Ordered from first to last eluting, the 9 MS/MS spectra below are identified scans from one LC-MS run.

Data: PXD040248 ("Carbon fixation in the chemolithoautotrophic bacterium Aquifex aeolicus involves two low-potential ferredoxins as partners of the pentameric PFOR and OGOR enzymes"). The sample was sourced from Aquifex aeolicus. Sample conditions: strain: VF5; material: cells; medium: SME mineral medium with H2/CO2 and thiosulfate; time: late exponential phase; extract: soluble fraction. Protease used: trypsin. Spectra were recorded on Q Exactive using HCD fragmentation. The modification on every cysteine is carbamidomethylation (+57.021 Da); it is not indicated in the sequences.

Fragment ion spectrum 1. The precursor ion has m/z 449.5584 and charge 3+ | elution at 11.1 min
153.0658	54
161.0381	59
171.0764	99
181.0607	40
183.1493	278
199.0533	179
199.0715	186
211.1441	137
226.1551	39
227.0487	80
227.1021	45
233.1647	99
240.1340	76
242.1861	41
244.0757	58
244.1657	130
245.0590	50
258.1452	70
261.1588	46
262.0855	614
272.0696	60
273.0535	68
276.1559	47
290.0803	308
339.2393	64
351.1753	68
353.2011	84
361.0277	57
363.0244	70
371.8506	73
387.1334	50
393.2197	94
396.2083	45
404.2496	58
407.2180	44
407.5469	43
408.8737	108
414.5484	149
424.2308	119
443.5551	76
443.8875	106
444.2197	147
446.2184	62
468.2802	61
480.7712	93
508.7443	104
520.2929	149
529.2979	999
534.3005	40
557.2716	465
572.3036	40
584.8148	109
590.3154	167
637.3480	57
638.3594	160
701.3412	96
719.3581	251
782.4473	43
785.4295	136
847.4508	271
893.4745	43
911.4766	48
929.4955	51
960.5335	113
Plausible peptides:
- CEPLKEGEKEK: very high, 99%
Elemental formula: C56H95N15O21S; Mass error: -1.0 ppm; Bond coverage: 7 of 10
Annotation:
y2 276.1559
y3 404.2496
y5 590.3154
y6 719.3581
y7 847.4508
y7++ 424.2308
y8 960.5335
y8++ 480.7712
y9++ 529.2979
y9+++ 353.2011
b2 290.0803
b3 387.1334
y2-H2O 258.1452
y5-H2O 572.3036
y6-H2O 701.3412
y6-H2O++ 351.1753
y9-H2O++ 520.2929
y10-H2O++ 584.8148
b2-H2O 272.0696
a2 262.0855
precursor-H2O+++ 443.5551
precursor-NH3+++ 443.8875
PL-CO internal 183.1493
PL internal 211.1441
EP internal 227.1021
LK internal 242.1861
PLK internal 339.2393
EPLK internal 468.2802
precursor-NH3+++ isotope 444.2197

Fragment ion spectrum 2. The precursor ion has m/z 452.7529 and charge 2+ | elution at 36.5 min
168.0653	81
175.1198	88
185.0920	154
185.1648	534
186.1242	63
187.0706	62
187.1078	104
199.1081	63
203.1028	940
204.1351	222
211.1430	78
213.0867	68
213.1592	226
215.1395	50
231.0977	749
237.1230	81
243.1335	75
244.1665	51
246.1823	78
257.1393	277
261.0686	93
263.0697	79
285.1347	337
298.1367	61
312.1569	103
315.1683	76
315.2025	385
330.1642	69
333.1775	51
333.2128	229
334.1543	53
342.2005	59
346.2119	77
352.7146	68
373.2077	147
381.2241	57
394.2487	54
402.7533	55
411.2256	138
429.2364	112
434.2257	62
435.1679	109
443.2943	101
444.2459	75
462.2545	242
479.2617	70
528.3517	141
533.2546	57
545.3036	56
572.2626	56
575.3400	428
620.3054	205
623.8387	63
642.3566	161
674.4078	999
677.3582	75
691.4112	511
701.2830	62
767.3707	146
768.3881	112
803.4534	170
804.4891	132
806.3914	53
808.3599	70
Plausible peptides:
- TEVIESVK: very high, 99%
Elemental formula: C39H69N9O15; Mass error: -0.1 ppm; Bond coverage: 6 of 7
Annotation:
y2 246.1823
y3 333.2128
y4 462.2545
y5 575.3400
y6 674.4078
y7 803.4534
b2 231.0977
b3 330.1642
y3-H2O 315.2025
b2-H2O 213.0867
b3-H2O 312.1569
a2 203.1028
precursor-NH3++ 444.2459
VI-CO internal 185.1648
SV internal 187.1078
VI internal 213.1592
IE-CO internal 215.1395
IE internal 243.1335
EVI internal 342.2005
VIES internal 429.2364

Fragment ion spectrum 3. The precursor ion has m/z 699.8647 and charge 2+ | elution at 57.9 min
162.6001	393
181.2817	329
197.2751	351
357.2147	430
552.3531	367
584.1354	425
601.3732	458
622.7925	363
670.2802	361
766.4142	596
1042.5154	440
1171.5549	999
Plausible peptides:
- VKEFEAATNVYK: high, 90%
Elemental formula: C64H99N15O20; Mass error: -3.0 ppm; Bond coverage: 3 of 11
Annotation:
y7 766.4142
y9 1042.5154
y10 1171.5549
b3 357.2147

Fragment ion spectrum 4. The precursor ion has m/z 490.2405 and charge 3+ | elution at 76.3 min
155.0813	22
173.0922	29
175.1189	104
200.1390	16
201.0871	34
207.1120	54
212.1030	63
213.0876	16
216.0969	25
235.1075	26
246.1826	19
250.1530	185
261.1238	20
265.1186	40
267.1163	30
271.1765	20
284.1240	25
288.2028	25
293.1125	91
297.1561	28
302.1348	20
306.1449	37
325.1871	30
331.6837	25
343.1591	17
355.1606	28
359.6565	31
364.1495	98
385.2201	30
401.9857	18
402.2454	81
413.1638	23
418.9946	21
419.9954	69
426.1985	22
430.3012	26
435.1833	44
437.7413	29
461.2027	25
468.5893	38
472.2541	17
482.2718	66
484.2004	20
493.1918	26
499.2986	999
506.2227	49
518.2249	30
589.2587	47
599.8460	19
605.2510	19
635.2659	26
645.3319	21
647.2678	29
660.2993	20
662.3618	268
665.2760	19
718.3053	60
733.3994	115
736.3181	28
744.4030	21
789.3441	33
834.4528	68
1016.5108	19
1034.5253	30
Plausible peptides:
- AAYEAETAYPNIR: very high, 99%
Elemental formula: C65H97N17O22; Mass error: +0.2 ppm; Bond coverage: 10 of 12
Annotation:
y1 175.1189
y2 288.2028
y3 402.2454
y4 499.2986
y4++ 250.1530
y5 662.3618
y5++ 331.6837
y6 733.3994
y7 834.4528
y9 1034.5253
b3 306.1449
b4 435.1833
b5 506.2227
b6 635.2659
b7 736.3181
y2-NH3 271.1765
y3-NH3 385.2201
y4-NH3 482.2718
y5-NH3 645.3319
y9-H2O 1016.5108
b7-H2O 718.3053
b8-H2O 789.3441
TA-H2O internal 155.0813
TA internal 173.0922
EA internal 201.0871
AY-CO internal 207.1120
PN internal 212.1030
AY internal 235.1075
YP internal 261.1238
YE-CO internal 265.1186
AET-H2O internal 284.1240
YE internal 293.1125
AET internal 302.1348
PNI internal 325.1871
AYE internal 364.1495
YEAE internal 493.1918

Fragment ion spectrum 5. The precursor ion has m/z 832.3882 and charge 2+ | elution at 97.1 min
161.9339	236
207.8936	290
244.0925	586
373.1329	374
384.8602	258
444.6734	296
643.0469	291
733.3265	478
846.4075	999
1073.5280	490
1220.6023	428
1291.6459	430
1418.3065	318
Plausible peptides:
- NEEAFNLLQSDNNR: high, 90%
Elemental formula: C68H106N22O27; Mass error: +1.2 ppm; Bond coverage: 6 of 13
Annotation:
y6 733.3265
y7 846.4075
y9 1073.5280
y10 1220.6023
y11 1291.6459
b2 244.0925
b3 373.1329

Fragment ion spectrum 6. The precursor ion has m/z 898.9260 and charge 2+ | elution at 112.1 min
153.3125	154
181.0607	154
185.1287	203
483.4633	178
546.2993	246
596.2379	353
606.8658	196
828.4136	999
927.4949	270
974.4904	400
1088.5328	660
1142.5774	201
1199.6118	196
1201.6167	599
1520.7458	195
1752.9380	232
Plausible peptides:
- AYDM[Oxidation]VLNGEEIGGGSIR: high, 90%
Elemental formula: C75H121N21O28S; Mass error: -2.0 ppm; Bond coverage: 4 of 16
Annotation:
y6 546.2993
y10 974.4904
y11 1088.5328
y12 1201.6167
b5 596.2379

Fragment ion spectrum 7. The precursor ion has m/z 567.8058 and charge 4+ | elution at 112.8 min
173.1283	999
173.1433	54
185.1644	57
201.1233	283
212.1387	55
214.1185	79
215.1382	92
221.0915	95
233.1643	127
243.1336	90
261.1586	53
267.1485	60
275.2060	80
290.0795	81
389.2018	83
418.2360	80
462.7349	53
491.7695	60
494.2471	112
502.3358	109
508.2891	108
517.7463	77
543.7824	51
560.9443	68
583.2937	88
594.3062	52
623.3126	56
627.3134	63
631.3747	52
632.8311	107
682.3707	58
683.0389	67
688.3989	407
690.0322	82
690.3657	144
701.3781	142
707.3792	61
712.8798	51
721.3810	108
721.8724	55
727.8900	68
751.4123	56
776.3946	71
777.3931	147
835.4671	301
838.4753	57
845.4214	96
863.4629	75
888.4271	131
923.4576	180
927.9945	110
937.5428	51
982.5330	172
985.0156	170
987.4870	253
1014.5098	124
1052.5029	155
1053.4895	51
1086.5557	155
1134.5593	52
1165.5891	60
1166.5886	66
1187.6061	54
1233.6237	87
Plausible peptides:
- TVVNEYRPVEVFFGEGAVKK: very high, 99%
Elemental formula: C105H162N26O30; Mass error: -0.4 ppm; Bond coverage: 11 of 19
Annotation:
y2 275.2060
y5 502.3358
y6 631.3747
y7 688.3989
y8 835.4671
y8++ 418.2360
y9 982.5330
y9++ 491.7695
y15++ 863.4629
y16++ 927.9945
y17++ 985.0156
y18+++ 690.0322
b2 201.1233
b10 1187.6061
b10++ 594.3062
b7-NH3 845.4214
a2 173.1283
VN internal 214.1185
y18+++ isotope 690.3657
Likely also present: YGVDRVPTIVIEGDKDYGIR [z=4] - b2 221.0915, y4 508.2891, y5 623.3126, y6 751.4123, y8 923.4576, y9 1052.5029, y10 1165.5891

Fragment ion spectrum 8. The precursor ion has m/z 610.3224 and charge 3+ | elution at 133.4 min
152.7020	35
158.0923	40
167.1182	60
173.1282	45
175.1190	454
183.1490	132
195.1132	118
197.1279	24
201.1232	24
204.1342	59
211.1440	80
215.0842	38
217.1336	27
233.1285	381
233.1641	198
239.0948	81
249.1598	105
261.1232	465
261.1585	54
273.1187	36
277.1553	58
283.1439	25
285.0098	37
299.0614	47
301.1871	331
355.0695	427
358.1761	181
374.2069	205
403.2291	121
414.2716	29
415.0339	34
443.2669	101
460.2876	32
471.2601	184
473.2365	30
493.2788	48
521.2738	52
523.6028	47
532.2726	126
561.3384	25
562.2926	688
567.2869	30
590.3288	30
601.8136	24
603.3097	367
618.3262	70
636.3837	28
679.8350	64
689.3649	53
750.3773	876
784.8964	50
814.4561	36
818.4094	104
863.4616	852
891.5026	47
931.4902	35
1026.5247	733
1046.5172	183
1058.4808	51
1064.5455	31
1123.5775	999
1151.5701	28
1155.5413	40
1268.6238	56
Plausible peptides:
- LFPIFDEDKYFIPGK: high, 90%
Elemental formula: C91H129N17O23; Mass error: +0.4 ppm; Bond coverage: 6 of 14
Annotation:
y2 204.1342
y3 301.1871
y4 414.2716
y5 561.3384
y11++ 679.8350
y13++ 784.8964
y13+++ 523.6028
b2 261.1585
b10 1268.6238
a2 233.1641

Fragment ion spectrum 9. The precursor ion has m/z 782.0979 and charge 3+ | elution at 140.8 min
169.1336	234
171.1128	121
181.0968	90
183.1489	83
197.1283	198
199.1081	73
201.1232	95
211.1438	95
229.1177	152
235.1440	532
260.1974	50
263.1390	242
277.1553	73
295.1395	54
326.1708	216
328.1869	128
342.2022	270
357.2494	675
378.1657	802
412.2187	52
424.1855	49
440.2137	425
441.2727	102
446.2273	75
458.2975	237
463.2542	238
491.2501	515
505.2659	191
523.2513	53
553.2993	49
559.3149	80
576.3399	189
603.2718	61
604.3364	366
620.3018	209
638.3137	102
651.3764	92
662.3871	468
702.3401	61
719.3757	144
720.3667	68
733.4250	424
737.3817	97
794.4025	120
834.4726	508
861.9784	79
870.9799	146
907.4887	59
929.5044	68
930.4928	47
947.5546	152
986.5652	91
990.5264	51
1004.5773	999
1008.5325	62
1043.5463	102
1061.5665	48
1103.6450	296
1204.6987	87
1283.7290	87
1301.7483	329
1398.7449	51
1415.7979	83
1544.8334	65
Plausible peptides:
- YVDLLPVENPTVGLTAGFTPLK: very high, 99%
Elemental formula: C110H174N24O32; Mass error: -0.3 ppm; Bond coverage: 17 of 21
Annotation:
y2 260.1974
y3 357.2494
y4 458.2975
y6 662.3871
y7 733.4250
y8 834.4726
y9 947.5546
y10 1004.5773
y11 1103.6450
y12 1204.6987
y13 1301.7483
y13++ 651.3764
y14 1415.7979
y15 1544.8334
y17++ 870.9799
b2 263.1390
b3 378.1657
b4 491.2501
b5 604.3364
b8 929.5044
b9 1043.5463
y4-NH3 441.2727
y10-H2O 986.5652
y13-H2O 1283.7290
y17-H2O++ 861.9784
a2 235.1440
a4 463.2542
a5 576.3399
PV-CO internal 169.1336
GL internal 171.1128
PT-H2O internal 181.0968
LP-CO internal 183.1489
PV internal 197.1283
PT internal 199.1081
TV internal 201.1232
LP internal 211.1438
DL internal 229.1177
PVE internal 326.1708
VDL internal 328.1869
DLL internal 342.2022
NPTV internal 412.2187
PVEN internal 440.2137
PVENPT internal 638.3137